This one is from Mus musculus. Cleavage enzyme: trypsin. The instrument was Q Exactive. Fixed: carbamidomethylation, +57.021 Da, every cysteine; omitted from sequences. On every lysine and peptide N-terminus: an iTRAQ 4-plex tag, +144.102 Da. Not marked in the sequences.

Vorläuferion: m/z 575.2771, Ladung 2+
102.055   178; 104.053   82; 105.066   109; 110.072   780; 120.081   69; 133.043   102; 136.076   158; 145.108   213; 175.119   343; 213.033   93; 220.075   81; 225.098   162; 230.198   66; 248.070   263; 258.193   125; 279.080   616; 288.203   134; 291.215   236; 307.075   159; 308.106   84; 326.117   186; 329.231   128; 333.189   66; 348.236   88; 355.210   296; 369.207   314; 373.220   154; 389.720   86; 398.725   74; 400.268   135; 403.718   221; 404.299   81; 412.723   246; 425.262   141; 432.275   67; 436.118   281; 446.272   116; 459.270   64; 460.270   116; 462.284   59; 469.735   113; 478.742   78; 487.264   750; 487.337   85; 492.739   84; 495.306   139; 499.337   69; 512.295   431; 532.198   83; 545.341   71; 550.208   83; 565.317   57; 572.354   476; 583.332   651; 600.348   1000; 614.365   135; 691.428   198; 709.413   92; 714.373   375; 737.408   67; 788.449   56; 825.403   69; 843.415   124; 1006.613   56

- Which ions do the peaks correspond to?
  326.12: y2 +CF | 550.21: y4 +HS | 258.19: b1 +L | 373.22: b2 +D | 487.26: b3 +N | 600.35: b4 +L | 737.41: b5 +H | 369.21: b5(2+) | 412.72: b6(2+) +S | 492.74: b7(2+) +C | 308.11: y2-H2O | 532.20: y4-H2O | 355.21: b2-H2O | 403.72: b6-H2O(2+) | 230.20: a1 | 459.27: a3 | 572.35: a4 | 709.41: a5 | 220.08: SC-CO internal | 225.10: HS internal | 248.07: SC internal | 110.07: Imm-H | 120.08: Imm-F | 133.04: Imm-C(cam) | 145.11: whole tag

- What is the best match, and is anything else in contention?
  LDNLHSCF - secure, 99%

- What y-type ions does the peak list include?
  y2 and y4.